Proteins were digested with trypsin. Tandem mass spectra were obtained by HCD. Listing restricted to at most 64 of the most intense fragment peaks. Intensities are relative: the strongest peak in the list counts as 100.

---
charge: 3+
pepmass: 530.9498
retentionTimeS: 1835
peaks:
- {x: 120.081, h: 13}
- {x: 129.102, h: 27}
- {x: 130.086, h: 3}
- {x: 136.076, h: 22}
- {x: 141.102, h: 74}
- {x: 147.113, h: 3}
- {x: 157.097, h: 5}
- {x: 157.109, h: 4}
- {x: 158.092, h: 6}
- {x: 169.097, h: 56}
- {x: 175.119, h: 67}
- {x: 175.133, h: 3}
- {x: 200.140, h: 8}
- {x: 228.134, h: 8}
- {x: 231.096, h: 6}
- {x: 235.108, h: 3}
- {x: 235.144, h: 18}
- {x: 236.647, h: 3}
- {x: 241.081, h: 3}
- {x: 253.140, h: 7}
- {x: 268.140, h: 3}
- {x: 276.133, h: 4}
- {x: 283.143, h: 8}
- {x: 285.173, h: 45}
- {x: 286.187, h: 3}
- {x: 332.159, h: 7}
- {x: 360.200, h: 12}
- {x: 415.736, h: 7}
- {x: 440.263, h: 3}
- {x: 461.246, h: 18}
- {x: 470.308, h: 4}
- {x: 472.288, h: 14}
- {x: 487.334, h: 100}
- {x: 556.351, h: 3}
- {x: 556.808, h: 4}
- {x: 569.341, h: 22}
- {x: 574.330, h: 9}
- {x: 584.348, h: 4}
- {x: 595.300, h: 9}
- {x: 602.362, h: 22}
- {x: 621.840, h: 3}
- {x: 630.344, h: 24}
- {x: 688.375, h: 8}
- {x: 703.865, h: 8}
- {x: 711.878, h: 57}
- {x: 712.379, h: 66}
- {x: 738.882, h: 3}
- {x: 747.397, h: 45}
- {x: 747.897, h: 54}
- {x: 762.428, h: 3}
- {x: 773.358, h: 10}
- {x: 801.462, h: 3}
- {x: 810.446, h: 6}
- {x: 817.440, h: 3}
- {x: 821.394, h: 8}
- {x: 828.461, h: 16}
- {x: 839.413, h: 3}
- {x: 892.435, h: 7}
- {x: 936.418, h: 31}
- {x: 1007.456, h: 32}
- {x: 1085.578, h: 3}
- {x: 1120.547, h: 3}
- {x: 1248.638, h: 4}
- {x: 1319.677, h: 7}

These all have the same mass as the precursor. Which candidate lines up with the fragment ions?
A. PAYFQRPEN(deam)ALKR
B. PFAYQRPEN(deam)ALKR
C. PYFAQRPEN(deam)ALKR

Answer A: PAYFQRPEN(deam)ALKR. b and y ions that find a matching peak: 10 for A, 6 for B and 6 for C.

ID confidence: 0.99
Ion assignments:
175.119: y1
487.334: y4
602.362: y5
828.461: y7
556.808: y9²⁺
630.344: y10²⁺
711.878: y11²⁺
747.397: y12²⁺
169.097: b2
332.159: b3
157.109: y1-H2O
158.092: y1-NH3
286.187: y2-NH3
200.140: y3-NH3²⁺
470.308: y4-NH3
810.446: y7-H2O
738.882: y12-NH3²⁺
141.102: a2
235.108: int(AY)
276.133: int(FQ)
595.300: int(YFQR)
120.081: imm F
136.076: imm Y
712.379: y11²⁺+i
747.897: y12²⁺+i